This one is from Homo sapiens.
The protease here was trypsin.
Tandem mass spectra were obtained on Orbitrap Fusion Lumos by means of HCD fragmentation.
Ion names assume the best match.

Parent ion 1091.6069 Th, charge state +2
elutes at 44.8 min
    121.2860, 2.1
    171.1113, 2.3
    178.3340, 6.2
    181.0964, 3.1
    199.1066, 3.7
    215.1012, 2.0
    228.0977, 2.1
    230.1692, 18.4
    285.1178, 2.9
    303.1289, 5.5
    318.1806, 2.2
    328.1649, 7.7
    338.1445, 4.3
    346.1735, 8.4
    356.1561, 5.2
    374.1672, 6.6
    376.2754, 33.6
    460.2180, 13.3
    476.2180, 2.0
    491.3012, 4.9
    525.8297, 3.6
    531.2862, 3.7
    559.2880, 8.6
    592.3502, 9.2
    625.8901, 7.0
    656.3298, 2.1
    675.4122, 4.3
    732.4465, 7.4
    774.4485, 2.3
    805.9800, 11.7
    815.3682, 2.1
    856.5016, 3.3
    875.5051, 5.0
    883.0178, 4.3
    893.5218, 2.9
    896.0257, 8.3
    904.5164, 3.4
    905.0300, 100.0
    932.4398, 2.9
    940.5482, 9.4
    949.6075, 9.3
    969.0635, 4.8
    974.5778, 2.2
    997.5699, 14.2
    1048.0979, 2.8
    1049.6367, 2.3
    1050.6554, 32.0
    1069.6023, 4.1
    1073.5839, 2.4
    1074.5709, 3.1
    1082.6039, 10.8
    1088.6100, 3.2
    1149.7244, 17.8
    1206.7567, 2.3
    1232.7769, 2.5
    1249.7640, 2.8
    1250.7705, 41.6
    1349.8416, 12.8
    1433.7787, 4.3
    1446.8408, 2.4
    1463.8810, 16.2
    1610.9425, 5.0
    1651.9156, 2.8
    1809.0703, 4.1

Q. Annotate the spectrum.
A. 376.2754 is y1+ | 491.3012 is y2+ | 592.3502 is y3+ | 949.6075 is y4+ | 1050.6554 is y5+ | 1149.7244 is y6+ | 1250.7705 is y7+ | 1349.8416 is y8+ | 1463.8810 is y9+ | 732.4465 is y9++ | 1610.9425 is y10+ | 805.9800 is y10++ | 856.5016 is y11++ | 905.0300 is y12++ | 940.5482 is y13++ | 969.0635 is y14++ | 997.5699 is y15++ | 1048.0979 is y16++ | 303.1289 is b4+ | 374.1672 is b5+ | 932.4398 is b10+ | 896.0257 is y12-H2O++ | 228.0977 is b3-H2O+ | 285.1178 is b4-H2O+ | 356.1561 is b5-H2O+ | 815.3682 is b9-H2O+ | 346.1735 is a5+ | 1082.6039 is parent-H2O++ | 171.1113 is int. PT-CO | 181.0964 is int. PT-H2O | 199.1066 is int. PT | 460.2180 is int. PTFN | 559.2880 is int. PTFNV | 230.1692 is cleaved tag

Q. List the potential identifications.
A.
1. STGGAPTFNVTVTK[+229.1629]TDK[+229.1629]: very strong, 99%

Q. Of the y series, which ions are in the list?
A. y1, y2, y3, y4, y5, y6, y7, y8, y9, y10, y11, y12, y13, y14, y15 and y16.